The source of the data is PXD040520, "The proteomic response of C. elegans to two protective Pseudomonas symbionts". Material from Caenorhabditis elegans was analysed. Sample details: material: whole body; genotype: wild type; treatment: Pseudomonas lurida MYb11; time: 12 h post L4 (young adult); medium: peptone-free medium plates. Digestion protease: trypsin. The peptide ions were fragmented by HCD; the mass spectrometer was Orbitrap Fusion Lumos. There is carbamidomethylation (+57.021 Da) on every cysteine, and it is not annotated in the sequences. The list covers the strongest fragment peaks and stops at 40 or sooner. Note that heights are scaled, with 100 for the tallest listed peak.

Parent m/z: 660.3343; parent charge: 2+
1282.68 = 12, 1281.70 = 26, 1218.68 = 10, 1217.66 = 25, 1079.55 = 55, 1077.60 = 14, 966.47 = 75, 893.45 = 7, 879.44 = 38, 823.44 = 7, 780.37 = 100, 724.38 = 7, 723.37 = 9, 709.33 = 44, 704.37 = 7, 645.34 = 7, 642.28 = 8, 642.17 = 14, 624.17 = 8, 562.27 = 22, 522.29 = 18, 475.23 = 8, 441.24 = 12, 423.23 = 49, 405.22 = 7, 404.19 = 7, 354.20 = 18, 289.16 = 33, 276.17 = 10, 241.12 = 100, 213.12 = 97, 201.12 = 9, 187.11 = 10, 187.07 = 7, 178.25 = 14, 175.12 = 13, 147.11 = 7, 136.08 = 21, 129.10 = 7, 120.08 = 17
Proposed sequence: [Delta:H(2)C(2)]-DVLSVAFSADNR, 0.85
Mods: an acetaldehyde adduct on the N-terminus
Monoisotopic mass: 1318.6517 Da
Error: +1.8 ppm
Matched intensity: 76%
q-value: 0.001
Protein match: Small ribosomal subunit protein RACK1 (rack-1, Q21215)
Protein's organism: Caenorhabditis elegans
Measured neutral mass: 1318.654 Da
Residues the ladder does not order: D1-V2
Peaks accounted for: 120.08: imm(F), 175.12: y1, 187.07: int AD, 187.11: int SV, 201.12: int LS, 213.12: a2, 241.12: b2, 289.16: y2, 354.20: b3, 404.19: y3, 423.23: b4-H2O, 441.24: b4, 475.23: y4, 522.29: b5-H2O, 562.27: y5, 709.33: y6, 780.37: y7, 879.44: y8, 966.47: y9, 1079.55: y10